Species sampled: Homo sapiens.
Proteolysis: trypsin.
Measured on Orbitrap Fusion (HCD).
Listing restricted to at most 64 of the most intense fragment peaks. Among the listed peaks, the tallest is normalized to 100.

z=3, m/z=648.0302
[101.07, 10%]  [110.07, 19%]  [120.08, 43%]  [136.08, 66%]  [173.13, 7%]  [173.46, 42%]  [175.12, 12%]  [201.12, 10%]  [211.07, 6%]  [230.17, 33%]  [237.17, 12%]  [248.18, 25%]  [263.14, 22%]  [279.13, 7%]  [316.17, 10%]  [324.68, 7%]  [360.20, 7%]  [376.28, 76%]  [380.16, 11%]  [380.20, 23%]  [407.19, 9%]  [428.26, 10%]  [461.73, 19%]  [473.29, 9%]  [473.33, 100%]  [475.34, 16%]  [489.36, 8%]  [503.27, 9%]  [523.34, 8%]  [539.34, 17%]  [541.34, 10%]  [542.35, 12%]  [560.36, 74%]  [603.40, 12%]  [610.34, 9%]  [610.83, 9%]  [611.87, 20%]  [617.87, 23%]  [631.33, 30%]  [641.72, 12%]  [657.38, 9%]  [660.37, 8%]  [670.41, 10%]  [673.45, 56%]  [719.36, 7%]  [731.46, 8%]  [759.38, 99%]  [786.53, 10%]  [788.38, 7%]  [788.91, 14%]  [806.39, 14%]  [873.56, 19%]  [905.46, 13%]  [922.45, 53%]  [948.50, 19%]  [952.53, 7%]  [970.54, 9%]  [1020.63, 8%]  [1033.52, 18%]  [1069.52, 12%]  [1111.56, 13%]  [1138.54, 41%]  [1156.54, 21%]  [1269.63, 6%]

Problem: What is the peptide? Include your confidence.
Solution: [TMT6plex]-ESGQQYFSIISPK[TMT6plex] [0.99]

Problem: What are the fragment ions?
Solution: 473.33 = y2 | 759.38 = b5 | 376.28 = y1 | 560.36 = y3 | 136.08 = immonium Y | 673.45 = y4 | 922.45 = b6 | 120.08 = immonium F | 1138.54 = b8-18 | 230.17 = whole tag | 631.33 = b4 | 1156.54 = b8 | 873.56 = y6 | 542.35 = y3-18 | 1069.52 = b7 | 237.17 = y2^2 | 101.07 = immonium Q | 786.53 = y5 | 201.12 = internal SI | 503.27 = b3 | 1020.63 = y7 | 173.13 = internal SI-28 | 1269.63 = b9
Apparently also in the isolation window: [TMT6plex]-LQAQLQGHDVQEMLC[Carbamidomethyl]HIANR, charge 4, m/z 648.34; its peaks: 175.12 = y1 | 360.20 = y3 | 473.29 = y4 | 610.34 = y5 | 670.41 = b4